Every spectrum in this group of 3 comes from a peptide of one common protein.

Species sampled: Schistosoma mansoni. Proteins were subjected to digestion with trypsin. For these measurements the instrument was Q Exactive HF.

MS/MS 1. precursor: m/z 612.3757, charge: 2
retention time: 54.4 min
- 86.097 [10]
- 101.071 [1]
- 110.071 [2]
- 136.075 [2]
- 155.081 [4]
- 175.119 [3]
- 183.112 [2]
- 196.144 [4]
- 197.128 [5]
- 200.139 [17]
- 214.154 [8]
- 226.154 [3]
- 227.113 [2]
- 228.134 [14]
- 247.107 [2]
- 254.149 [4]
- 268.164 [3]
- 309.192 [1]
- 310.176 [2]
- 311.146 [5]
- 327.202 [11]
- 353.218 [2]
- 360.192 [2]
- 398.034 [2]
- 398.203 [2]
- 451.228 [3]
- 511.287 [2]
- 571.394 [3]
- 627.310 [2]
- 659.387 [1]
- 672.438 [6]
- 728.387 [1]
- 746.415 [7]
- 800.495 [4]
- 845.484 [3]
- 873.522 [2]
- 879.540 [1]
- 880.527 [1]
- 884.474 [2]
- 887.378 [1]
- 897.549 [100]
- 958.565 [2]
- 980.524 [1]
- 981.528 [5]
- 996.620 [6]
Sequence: NLVPQTALVIR
Est. probability: 99%
Ions assigned: y1 (175.119); y5 (571.394); y6 (672.438); y7 (800.495); y8 (897.549); y9 (996.620); b2 (228.134); b3 (327.202); y8-H2O (879.540); y8-NH3 (880.527); b3-H2O (309.192); b3-NH3 (310.176); a2 (200.139); internal VP (197.128); internal PQTA (398.203); internal PQTAL (511.287); imm(L/I) (86.097); imm(Q) (101.071)
Likely interfering peptide: YTLVSGIINSR, 2+, precursor 611.84. Ions: y6 (659.387); y7 (746.415); y8 (845.484); y9 (958.565)

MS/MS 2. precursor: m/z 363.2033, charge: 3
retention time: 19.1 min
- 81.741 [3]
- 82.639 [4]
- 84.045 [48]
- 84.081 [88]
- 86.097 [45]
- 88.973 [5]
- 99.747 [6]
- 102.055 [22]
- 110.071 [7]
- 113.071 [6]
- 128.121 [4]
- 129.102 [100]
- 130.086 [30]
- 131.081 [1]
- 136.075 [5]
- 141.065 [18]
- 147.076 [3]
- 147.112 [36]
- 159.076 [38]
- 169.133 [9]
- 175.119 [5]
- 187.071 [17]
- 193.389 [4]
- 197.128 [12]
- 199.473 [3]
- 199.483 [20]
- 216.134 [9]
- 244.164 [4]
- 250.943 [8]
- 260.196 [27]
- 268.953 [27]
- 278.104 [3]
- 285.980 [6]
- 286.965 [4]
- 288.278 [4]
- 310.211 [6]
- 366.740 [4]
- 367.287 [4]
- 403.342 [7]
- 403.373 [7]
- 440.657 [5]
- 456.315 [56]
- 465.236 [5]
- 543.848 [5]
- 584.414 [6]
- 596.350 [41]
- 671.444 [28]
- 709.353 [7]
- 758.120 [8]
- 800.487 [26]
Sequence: TGEESKPVLK
Est. probability: 99%
Ions assigned: y1 (147.112); y2 (260.196); y4 (456.315); y5 (584.414); y6 (671.444); y7 (800.487); b2 (159.076); y1-H2O (129.102); y1-NH3 (130.086); b2-H2O (141.065); a2 (131.081); internal PVL (310.211); imm(E-H2O) (84.045); imm(K-NH3) (84.081); imm(L/I) (86.097); imm(E) (102.055)

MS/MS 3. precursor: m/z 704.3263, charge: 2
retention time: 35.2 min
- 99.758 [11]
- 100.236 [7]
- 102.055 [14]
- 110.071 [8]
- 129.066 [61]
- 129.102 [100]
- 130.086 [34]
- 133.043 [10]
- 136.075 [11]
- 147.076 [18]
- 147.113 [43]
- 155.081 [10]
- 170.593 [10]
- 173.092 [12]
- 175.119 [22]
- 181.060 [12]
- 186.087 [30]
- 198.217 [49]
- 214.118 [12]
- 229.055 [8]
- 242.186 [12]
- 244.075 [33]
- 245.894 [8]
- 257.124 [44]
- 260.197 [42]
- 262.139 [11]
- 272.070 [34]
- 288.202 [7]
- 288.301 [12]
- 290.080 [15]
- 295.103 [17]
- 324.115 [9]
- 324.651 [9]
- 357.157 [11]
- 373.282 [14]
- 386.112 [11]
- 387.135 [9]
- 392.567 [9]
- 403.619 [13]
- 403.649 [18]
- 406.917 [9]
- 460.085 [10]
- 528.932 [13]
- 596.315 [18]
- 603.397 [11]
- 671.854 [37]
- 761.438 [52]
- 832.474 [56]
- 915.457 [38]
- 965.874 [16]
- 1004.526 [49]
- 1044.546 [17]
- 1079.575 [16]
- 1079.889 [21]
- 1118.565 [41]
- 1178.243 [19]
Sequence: EC[Carbamidomethyl]NGDASETAILK
Est. probability: 99%
Ions assigned: y1 (147.113); y2 (260.197); y3 (373.282); y7 (761.438); y8 (832.474); y10 (1004.526); y11 (1118.565); b2 (290.080); y1-H2O (129.102); y1-NH3 (130.086); y2-H2O (242.186); b2-H2O (272.070); b3-H2O (386.112); a1 (102.055); imm(C(cam)) (133.043)

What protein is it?
Sodium/potassium-transporting ATPase subunit alpha (G4VGA5).

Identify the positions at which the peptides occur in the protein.
NLVPQTALVIR (157-167), TGEESKPVLK (429-438), ECNGDASETAILK (440-452).

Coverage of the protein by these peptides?
34 of 1016 residues (3%).